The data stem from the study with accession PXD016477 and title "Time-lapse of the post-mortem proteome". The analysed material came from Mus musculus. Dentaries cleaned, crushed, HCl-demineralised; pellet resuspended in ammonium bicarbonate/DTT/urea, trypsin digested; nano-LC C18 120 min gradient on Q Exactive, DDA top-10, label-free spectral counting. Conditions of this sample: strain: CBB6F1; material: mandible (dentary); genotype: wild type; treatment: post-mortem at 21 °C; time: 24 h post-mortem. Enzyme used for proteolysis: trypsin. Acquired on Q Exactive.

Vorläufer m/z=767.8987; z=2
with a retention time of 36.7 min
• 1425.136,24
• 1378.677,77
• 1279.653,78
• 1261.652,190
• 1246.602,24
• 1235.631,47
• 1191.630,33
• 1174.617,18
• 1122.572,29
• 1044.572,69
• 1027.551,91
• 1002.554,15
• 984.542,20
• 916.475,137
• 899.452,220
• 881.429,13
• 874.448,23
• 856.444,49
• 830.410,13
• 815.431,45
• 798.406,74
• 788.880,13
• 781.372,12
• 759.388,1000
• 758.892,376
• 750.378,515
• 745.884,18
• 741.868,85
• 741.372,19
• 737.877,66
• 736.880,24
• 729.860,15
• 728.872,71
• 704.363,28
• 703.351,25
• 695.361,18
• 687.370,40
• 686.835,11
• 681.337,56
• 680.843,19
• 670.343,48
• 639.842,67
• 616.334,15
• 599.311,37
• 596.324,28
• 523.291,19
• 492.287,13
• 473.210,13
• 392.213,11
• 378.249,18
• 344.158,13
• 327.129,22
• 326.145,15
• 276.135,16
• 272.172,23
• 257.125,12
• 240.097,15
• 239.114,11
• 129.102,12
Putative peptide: QQSFKTQAGMRPR
Certainty: 0.99
Other contenders: none close
Mods: none
Theoretical neutral mass: 1533.7834 Da
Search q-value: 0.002
Precursor neutral mass: 1533.783 Da
Identified fragments: b2-H2O 239.114 | b2-NH3 240.097 | b2 257.125 | y2 272.172 | b3-H2O 326.145 | b3-NH3 327.129 | b3 344.158 | b4-H2O 473.210 | y10^2 596.324 | y5-NH3 599.311 | y5 616.334 | y11^2 639.842 | y6-NH3 670.343 | b12^2 680.843 | y6 687.370 | y12-NH3^2 695.361 | precursor-H2O^2 758.892 | precursor-NH3^2 759.388 | y7-NH3 798.406 | y7 815.431 | b7-H2O 830.410 | y8-NH3 899.452 | y8 916.475 | y9-NH3 1027.551 | y9 1044.572 | y10-NH3 1174.617 | y10 1191.630 | b11-NH3 1246.602 | y11-NH3 1261.652